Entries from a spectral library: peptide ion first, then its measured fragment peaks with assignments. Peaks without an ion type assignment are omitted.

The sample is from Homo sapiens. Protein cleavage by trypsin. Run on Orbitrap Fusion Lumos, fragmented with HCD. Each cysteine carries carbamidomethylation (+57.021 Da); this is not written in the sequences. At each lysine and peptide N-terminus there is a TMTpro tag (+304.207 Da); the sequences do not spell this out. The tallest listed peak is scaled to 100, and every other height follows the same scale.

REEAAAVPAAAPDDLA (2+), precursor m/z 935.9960
1. 169.097 (rel. 7) = int PA
2. 213.087 (rel. 9) = int PD
3. 240.134 (rel. 21) = int PAA
4. 311.171 (rel. 19) = int PAAA
5. 328.114 (rel. 78) = int PDD
6. 399.151 (rel. 12) = int APDD
7. 441.198 (rel. 32) = int PDDL
8. 512.235 (rel. 14) = y_5-H2O+
9. 530.245 (rel. 57) = y_5+
10. 564.820 (rel. 16) = b_8++
11. 600.339 (rel. 52) = b_9++
12. 601.283 (rel. 15) = y_6+
13. 635.857 (rel. 65) = b_10++
14. 671.376 (rel. 49) = b_11++
15. 719.401 (rel. 6) = b_3+
16. 834.929 (rel. 42) = b_14++
17. 840.409 (rel. 20) = y_9+
18. 904.517 (rel. 10) = a_6+
19. 915.485 (rel. 7) = b_6-NH3+
20. 932.512 (rel. 30) = b_6+
21. 1003.585 (rel. 62) = a_7+
22. 1014.554 (rel. 14) = b_7-NH3+
23. 1031.580 (rel. 100) = b_7+
24. 1171.674 (rel. 16) = a_9+
25. 1199.669 (rel. 20) = b_9+
26. 1242.711 (rel. 30) = a_10+
27. 1270.707 (rel. 38) = b_10+
28. 1313.749 (rel. 88) = a_11+
29. 1341.744 (rel. 95) = b_11+
Match probability: 99%

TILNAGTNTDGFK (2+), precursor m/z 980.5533
1. 305.214 (rel. 20) = cleaved tag
2. 406.262 (rel. 64) = b_1+
3. 451.320 (rel. 51) = y_1+
4. 491.352 (rel. 15) = a_2+
5. 501.336 (rel. 10) = b_2-H2O+
6. 519.346 (rel. 55) = b_2+
7. 598.389 (rel. 11) = y_2+
8. 632.430 (rel. 52) = b_3+
9. 655.410 (rel. 100) = y_3+
10. 746.473 (rel. 50) = b_4+
11. 770.437 (rel. 19) = y_4+
12. 817.510 (rel. 42) = b_5+
13. 871.484 (rel. 20) = y_5+
14. 874.532 (rel. 15) = b_6+
15. 971.547 (rel. 24) = parent-H2O++
16. 972.043 (rel. 32) = parent-NH3++
17. 975.578 (rel. 15) = b_7+
18. 985.528 (rel. 17) = y_6+
19. 1086.575 (rel. 14) = y_7+
20. 1089.621 (rel. 17) = b_8+
21. 1143.595 (rel. 44) = y_8+
22. 1214.632 (rel. 33) = y_9+
23. 1288.671 (rel. 11) = b_10-NH3+
24. 1305.696 (rel. 51) = b_10+
25. 1328.676 (rel. 32) = y_10+
26. 1441.760 (rel. 26) = y_11+
27. 1509.783 (rel. 16) = b_12+
28. 1554.840 (rel. 12) = y_12+
Match probability: 99%

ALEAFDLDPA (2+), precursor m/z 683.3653
1. 120.081 (rel. 13) = F immonium
2. 187.108 (rel. 100) = y_2+
3. 263.103 (rel. 6) = int FD
4. 302.135 (rel. 8) = y_3+
5. 305.215 (rel. 5) = cleaved tag
6. 334.139 (rel. 3) = int AFD
7. 376.252 (rel. 18) = b_1+
8. 489.336 (rel. 13) = b_2+
9. 618.379 (rel. 33) = b_3+
10. 689.415 (rel. 32) = b_4+
11. 836.483 (rel. 7) = b_5+
12. 951.510 (rel. 34) = b_6+
13. 1064.593 (rel. 5) = b_7+
14. 1179.620 (rel. 24) = b_8+
Match probability: 99%

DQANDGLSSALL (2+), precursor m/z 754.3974
1. 245.186 (rel. 9) = y_2+
2. 305.214 (rel. 13) = cleaved tag
3. 420.241 (rel. 11) = b_1+
4. 548.300 (rel. 21) = b_2+
5. 619.337 (rel. 25) = b_3+
6. 733.379 (rel. 16) = b_4+
7. 848.405 (rel. 22) = b_5+
8. 905.427 (rel. 100) = b_6+
9. 1018.510 (rel. 15) = b_7+
10. 1263.613 (rel. 6) = b_10+
Match probability: 99%